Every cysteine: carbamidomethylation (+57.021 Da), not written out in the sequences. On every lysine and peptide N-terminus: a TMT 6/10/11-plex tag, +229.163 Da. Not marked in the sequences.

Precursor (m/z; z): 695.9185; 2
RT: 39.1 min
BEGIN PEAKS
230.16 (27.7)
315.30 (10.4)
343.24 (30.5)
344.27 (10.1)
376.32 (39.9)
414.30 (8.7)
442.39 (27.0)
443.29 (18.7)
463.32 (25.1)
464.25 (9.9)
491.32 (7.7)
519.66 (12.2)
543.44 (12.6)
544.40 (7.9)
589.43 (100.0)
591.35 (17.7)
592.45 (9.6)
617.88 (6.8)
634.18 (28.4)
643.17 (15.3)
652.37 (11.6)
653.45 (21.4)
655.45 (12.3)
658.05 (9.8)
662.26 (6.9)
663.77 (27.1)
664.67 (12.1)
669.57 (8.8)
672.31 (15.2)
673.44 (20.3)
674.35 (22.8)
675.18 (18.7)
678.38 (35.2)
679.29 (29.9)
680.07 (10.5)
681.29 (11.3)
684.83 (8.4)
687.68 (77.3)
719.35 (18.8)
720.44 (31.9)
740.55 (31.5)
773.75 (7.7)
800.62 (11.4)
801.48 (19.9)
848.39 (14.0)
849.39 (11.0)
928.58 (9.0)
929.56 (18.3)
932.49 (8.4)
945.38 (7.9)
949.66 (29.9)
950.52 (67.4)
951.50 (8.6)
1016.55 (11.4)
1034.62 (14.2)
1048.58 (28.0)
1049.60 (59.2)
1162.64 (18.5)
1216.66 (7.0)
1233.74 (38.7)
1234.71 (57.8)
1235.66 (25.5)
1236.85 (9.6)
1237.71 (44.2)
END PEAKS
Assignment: LVTEQQSK - very high
Mods: only the fixed ones
Chemical formula: C55[13C]8H109N13[15N]2O19
Precursor mass error: -0.6 ppm
Bonds covered: 7 of 7
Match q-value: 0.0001
Protein match: Histone-lysine N-methyltransferase 2D (KMT2D, O14686)
Taxon: Homo sapiens
Precursor neutral mass: 1389.822 Da
Peak annotations: 376.32 = y(1); 343.24 = b(1); 949.66 = y(6); 1048.58 = y(7); 442.39 = b(2); 463.32 = y(2); 719.35 = y(4); 591.35 = y(3); 672.31 = b(4); 848.39 = y(5); 543.44 = b(3); 800.62 = b(5); 315.30 = a(1); 464.25 = y(2) iso1; 928.58 = b(6); 414.30 = a(2); 932.49 = y(6)-NH3

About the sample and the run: Origin (species): Homo sapiens. Peptides were produced with trypsin as the protease. Acquisition: CID on Orbitrap Fusion Lumos. Fragment m/z values are accurate only to about 0.5.